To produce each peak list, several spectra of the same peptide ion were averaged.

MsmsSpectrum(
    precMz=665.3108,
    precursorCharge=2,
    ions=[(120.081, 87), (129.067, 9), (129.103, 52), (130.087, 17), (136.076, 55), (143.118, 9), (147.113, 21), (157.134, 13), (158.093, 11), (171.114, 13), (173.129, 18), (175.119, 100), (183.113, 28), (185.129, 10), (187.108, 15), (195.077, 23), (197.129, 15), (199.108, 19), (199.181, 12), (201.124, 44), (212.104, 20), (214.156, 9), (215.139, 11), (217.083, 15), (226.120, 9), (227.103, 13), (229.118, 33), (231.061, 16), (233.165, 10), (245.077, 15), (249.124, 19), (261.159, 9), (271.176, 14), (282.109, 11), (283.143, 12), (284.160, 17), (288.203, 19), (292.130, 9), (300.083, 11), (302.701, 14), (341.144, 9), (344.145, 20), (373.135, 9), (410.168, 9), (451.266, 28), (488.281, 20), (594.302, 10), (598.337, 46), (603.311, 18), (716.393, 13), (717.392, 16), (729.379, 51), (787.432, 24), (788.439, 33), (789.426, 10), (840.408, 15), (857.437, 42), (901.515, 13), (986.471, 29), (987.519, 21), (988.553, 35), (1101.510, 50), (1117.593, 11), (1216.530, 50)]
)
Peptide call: IDN[+0.9840]EQMFYLR 0.99
PTMs: deamidation on N3
Molecular formula: C59H88N14O19S
Calculated mass: 1328.6071 Da
Residues whose order the peaks leave open: none
Fragment annotation: 175.119 [y1 +R]; 288.203 [y2 +L]; 451.266 [y3 +Y]; 598.337 [y4 +F]; 729.379 [y5 +M]; 857.437 [y6 +Q]; 986.471 [y7 +E]; 1101.510 [y8 +N[+0.9840]]; 1216.530 [y9 +D]; 229.118 [b2 +ID]; 344.145 [b3 +N[+0.9840]]; 158.093 [y1-NH3]; 271.176 [y2-NH3]; 840.408 [y6-NH3]; 201.124 [a2]; 217.083 [int N[+0.9840]E-CO]; 231.061 [int DN[+0.9840]]; 245.077 [int N[+0.9840]E]; 373.135 [int N[+0.9840]EQ]; 120.081 [imm F]; 136.076 [imm Y]

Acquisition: The sample was obtained from Escherichia coli. The fragments were produced by HCD.